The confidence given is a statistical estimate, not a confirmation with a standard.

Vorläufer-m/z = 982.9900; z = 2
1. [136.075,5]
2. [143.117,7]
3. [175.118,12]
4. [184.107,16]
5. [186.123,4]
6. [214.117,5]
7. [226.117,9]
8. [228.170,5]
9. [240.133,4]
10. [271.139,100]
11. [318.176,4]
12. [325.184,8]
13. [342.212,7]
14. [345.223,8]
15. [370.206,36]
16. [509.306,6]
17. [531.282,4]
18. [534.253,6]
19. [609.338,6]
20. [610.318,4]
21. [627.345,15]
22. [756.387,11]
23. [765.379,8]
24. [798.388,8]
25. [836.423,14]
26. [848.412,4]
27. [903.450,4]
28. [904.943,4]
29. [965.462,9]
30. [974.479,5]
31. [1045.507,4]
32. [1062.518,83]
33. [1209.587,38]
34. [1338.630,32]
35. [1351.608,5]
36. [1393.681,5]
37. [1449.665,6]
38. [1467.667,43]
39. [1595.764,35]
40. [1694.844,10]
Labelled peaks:
- 175.118: y1
- 345.223: y3
- 531.282: y5
- 765.379: y7
- 836.423: y8
- 965.462: y9
- 1062.518: y10
- 1209.587: y11
- 1338.630: y12
- 1467.667: y13
- 1595.764: y14
- 798.388: y14 2+
- 1694.844: y15
- 904.943: y16 2+
- 271.139: b2
- 370.206: b3
- 627.345: b5
- 756.387: b6
- 903.450: b7
- 1449.665: y13-H2O
- 609.338: b5-H2O
- 610.318: b5-NH3
- 342.212: a3
- 974.479: precursor-NH3 2+
- 186.123: int NV-CO
- 214.117: int NV
- 228.170: int VK
- 534.253: int KEEF
Best match: (+57.02)-VNVKEEFPEASFGEVAR [90%]
Matched intensity: 87%
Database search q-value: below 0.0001
Order taken from the database: S11-F12, G13-E14, V15-A16

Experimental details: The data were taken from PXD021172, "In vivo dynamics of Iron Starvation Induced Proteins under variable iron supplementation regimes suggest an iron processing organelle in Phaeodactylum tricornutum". The material is from Phaeodactylum tricornutum. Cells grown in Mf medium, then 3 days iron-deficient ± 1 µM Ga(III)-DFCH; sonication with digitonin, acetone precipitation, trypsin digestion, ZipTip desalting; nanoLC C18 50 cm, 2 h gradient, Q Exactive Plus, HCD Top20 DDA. Sample details: material: cells. The enzyme used for digestion was trypsin. Measured on Q Exactive Plus.